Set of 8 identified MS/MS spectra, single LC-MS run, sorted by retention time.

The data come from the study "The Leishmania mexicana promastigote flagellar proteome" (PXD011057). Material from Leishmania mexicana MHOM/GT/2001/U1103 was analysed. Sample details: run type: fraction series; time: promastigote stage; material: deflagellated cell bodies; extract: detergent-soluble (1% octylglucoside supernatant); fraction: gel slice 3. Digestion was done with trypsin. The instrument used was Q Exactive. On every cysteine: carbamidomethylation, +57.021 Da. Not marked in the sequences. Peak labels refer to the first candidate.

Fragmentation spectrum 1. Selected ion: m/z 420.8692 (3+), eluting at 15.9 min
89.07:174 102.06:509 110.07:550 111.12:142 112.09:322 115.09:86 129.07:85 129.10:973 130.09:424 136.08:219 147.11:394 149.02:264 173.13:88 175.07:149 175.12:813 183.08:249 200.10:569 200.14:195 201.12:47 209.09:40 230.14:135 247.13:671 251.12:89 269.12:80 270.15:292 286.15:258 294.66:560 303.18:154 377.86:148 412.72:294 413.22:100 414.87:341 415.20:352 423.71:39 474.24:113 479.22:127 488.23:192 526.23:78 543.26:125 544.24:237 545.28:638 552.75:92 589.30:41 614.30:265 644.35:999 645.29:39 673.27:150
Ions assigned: 102.06: a1 | 112.09: imm. R-NH3 | 175.12: y1 | 230.14: y3++ | 269.12: b2-NH3 | 286.15: b2 | 294.66: y4++ | 303.18: y2 | 377.86: y8+++ | 414.87: p-H2O+++ | 415.20: b3 | 423.71: y6++ | 479.22: y7-H2O++ | 488.23: y7++ | 526.23: b4-H2O | 544.24: b4 | 673.27: b5
Proposed sequence: EREEEERQR (secure, 99%)
Elemental formula: C48H81N19O21 | Matched intensity: 35% | Protein match: Uncharacterized protein (LMXM_23_0640, E9AW79) | Measured neutral mass: 1259.586 Da | Order taken from the database: none

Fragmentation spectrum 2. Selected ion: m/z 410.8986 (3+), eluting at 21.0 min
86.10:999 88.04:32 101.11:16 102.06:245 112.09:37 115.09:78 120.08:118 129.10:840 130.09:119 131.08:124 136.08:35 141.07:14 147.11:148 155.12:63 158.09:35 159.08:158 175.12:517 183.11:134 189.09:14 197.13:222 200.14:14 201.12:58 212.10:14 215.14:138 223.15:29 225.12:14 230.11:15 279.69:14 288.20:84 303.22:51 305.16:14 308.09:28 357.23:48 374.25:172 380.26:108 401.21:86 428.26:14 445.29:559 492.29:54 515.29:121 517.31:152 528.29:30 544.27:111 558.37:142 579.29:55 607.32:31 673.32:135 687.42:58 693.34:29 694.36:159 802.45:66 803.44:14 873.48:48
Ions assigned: 86.10: imm. L/I | 88.04: imm. D | 101.11: a1 | 102.06: imm. E | 112.09: imm. R-NH3 | 131.08: internal-AS-CO | 141.07: internal-AS-H2O | 158.09: y1-NH3 | 159.08: internal-AS | 175.12: y1 | 183.11: b2-NH3 | 200.14: b2 | 212.10: internal-ASA-H2O | 223.15: y4++ | 230.11: internal-ASA | 279.69: y5++ | 303.22: y2 | 357.23: y3-NH3 | 374.25: y3 | 428.26: y4-NH3 | 445.29: y4 | 544.27: b6 | 558.37: y5 | 673.32: b7 | 687.42: y6 | 802.45: y7 | 873.48: y8
Proposed sequence: KASAADELAAKR (secure, 99%)
Elemental formula: C51H91N17O18 | Matched intensity: 57% | Protein match: glutamate--tRNA ligase (LMXM_29_3240, E9B199) | Measured neutral mass: 1229.674 Da | Order taken from the database: K1-A2, S3-A4

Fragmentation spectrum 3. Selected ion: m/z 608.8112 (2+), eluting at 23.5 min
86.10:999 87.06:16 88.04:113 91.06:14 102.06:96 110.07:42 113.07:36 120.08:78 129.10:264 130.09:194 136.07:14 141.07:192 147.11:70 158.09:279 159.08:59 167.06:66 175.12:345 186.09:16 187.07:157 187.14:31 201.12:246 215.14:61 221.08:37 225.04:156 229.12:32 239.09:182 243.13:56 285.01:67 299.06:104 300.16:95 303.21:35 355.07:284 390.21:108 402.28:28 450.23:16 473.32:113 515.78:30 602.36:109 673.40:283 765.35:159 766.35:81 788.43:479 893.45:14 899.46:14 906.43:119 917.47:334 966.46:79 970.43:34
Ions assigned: 86.10: imm. L/I | 88.04: imm. D | 102.06: imm. E | 158.09: y1-NH3 | 159.08: a2 | 175.12: y1 | 187.07: b2 | 201.12: internal-DL-CO | 215.14: internal-LE-CO | 229.12: internal-DL | 243.13: internal-LE | 300.16: b3 | 303.21: y2 | 402.28: y3 | 450.23: y8-H2O++ | 473.32: y4 | 515.78: y9++ | 602.36: y5 | 673.40: y6 | 788.43: y7 | 899.46: y8-H2O | 917.47: y8
Proposed sequence: ADLEDAEAVKR (secure, 99%)
Elemental formula: C50H85N15O20 | Matched intensity: 62% | Measured neutral mass: 1215.608 Da | Order taken from the database: A1-D2

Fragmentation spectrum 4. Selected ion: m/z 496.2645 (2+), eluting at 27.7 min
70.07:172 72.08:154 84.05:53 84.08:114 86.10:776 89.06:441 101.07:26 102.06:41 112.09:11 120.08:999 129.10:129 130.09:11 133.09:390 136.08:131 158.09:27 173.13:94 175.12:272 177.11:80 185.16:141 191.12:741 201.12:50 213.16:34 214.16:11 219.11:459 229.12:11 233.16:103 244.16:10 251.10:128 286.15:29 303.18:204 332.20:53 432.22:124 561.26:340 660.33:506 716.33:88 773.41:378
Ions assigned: 72.08: imm. V | 84.05: imm. E-H2O | 86.10: imm. L/I | 101.07: imm. Q | 102.06: imm. E | 112.09: imm. R-NH3 | 120.08: imm. F | 158.09: y1-NH3 | 175.12: y1 | 185.16: internal-LV-CO | 191.12: a2 | 201.12: internal-VE-CO | 213.16: internal-LV | 219.11: b2 | 229.12: internal-VE | 286.15: y2-NH3 | 303.18: y2 | 332.20: b3 | 432.22: y3 | 561.26: y4 | 660.33: y5 | 773.41: y6
Proposed sequence: AFLVEEQR (secure, 99%)
Elemental formula: C44H70N12O14 | Matched intensity: 74% | Measured neutral mass: 990.514 Da | Order taken from the database: A1-F2

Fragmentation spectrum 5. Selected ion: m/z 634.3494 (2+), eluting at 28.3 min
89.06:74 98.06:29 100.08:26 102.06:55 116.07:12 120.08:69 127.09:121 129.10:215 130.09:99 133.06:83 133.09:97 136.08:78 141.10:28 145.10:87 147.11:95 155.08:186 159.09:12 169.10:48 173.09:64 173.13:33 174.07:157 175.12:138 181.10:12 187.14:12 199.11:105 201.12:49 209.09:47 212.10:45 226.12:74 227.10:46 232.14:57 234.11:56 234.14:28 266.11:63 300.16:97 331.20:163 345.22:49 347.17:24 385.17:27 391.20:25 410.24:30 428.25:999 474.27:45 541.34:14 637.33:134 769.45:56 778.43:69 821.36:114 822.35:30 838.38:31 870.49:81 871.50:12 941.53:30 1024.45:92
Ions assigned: 129.10: y1-H2O | 130.09: y1-NH3 | 141.10: internal-PA-CO | 145.10: a2 | 147.11: y1 | 155.08: b2-H2O | 169.10: internal-PA | 173.09: b2 | 212.10: b3-H2O | 226.12: internal-GPA | 234.14: y2 | 331.20: y3 | 385.17: internal-PATD | 410.24: y4-H2O | 428.25: y4 | 541.34: y5 | 769.45: y7 | 870.49: y8 | 941.53: y9
Proposed sequence: ATGPATDLLPPSK (secure, 99%)
Elemental formula: C56H94N14O19 | Matched intensity: 52% | Protein match: Plasma membrane ATPase (LMXM_18_1520, E9ART6) | Measured neutral mass: 1266.684 Da | Order taken from the database: A1-T2, G3-P4, D7-L8

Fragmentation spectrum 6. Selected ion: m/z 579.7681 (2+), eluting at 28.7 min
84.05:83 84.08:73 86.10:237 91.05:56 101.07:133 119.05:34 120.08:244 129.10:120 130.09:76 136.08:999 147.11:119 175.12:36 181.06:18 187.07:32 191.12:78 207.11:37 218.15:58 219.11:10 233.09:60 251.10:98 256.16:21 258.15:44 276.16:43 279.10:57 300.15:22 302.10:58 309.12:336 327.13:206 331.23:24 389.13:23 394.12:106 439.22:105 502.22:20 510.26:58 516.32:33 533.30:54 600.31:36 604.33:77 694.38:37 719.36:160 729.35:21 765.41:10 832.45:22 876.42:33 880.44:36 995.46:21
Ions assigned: 84.05: imm. E-H2O | 84.08: imm. K-NH3 | 86.10: imm. L/I | 129.10: y1-H2O | 130.09: y1-NH3 | 136.08: imm. Y | 147.11: y1 | 187.07: internal-DA | 251.10: a2 | 256.16: internal-AIA | 258.15: y2-H2O | 276.16: y2 | 279.10: b2 | 300.15: internal-DAI | 302.10: internal-DDA | 394.12: b3 | 439.22: y3 | 510.26: y4 | 694.38: y6 | 765.41: y7 | 880.44: y8 | 995.46: y9
Proposed sequence: YDDAIAAYEK (secure, 99%)
Elemental formula: C52H75N11O19 | Matched intensity: 58% | Protein match: Stress-induced protein sti1 (LMXM_08_1110, E9AMI1) | Measured neutral mass: 1157.522 Da | Order taken from the database: I5-A6

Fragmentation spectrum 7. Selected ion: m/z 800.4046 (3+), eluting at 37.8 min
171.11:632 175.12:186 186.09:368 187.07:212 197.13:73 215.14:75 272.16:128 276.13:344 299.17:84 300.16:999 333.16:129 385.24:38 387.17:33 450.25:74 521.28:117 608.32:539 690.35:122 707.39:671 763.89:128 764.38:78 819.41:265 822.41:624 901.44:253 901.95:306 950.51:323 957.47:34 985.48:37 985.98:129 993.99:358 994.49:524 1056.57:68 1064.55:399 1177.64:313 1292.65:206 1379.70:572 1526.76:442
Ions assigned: 171.11: b2 | 175.12: y1 | 186.09: internal-GQ | 187.07: internal-GE | 272.16: a3 | 276.13: internal-QF | 299.17: internal-IGQ | 300.16: b3 | 333.16: internal-GQF | 450.25: y3 | 521.28: y4 | 608.32: y5 | 690.35: y12++ | 707.39: y6 | 763.89: y13++ | 819.41: y14-NH3++ | 822.41: y7 | 901.44: y15++ | 901.95: y15++ 13C | 950.51: y8 | 985.48: y17-NH3++ | 993.99: y17++ | 994.49: y17++ 13C | 1064.55: y9 | 1177.64: y10 | 1292.65: y11 | 1379.70: y12 | 1526.76: y13
Proposed sequence: LGEIGQFQFSDLNKDVSAFQR (secure, 99%)
Elemental formula: C107H163N29O34 | Matched intensity: 95% | Protein match: V-type proton ATPase subunit a (LMXM_23_1510, E9AWI3) | Measured neutral mass: 2398.192 Da | Order taken from the database: L1-G2, G5-Q6, F7-Q8, F19-Q20

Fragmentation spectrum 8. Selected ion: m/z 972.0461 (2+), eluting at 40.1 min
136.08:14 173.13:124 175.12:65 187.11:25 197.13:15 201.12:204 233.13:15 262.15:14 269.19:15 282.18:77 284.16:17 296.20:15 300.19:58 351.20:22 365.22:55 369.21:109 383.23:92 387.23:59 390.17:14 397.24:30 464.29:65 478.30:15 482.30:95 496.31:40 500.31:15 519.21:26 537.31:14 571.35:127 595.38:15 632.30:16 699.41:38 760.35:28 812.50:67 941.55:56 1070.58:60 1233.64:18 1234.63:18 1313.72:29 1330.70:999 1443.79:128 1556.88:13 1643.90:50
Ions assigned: 136.08: imm. Y | 173.13: a2 | 175.12: y1 | 187.11: internal-VS | 197.13: internal-PV | 201.12: b2 | 262.15: y2 | 282.18: b3-H2O | 300.19: b3 | 369.21: b4-H2O | 387.23: b4 | 390.17: internal-PYE | 397.24: internal-PVLS | 482.30: b5-H2O | 500.31: b5 | 519.21: internal-PYEE | 571.35: y5 | 595.38: b6-H2O | 632.30: internal-PYEEL | 699.41: y6 | 760.35: internal-PYEELQ | 812.50: y7 | 941.55: y8 | 1070.58: y9 | 1233.64: y10 | 1330.70: y11 | 1443.79: y12 | 1556.88: y13 | 1643.90: y14
Proposed sequence: TVVSLLPYEELQPVLSR (secure, 99%)
Elemental formula: C89H147N21O27 | Matched intensity: 86% | Protein match: Cyclic nucleotide-binding domain-containing protein (LMXM_15_1190, E9AQA9) | Measured neutral mass: 1942.078 Da | Order taken from the database: T1-V2, P13-L15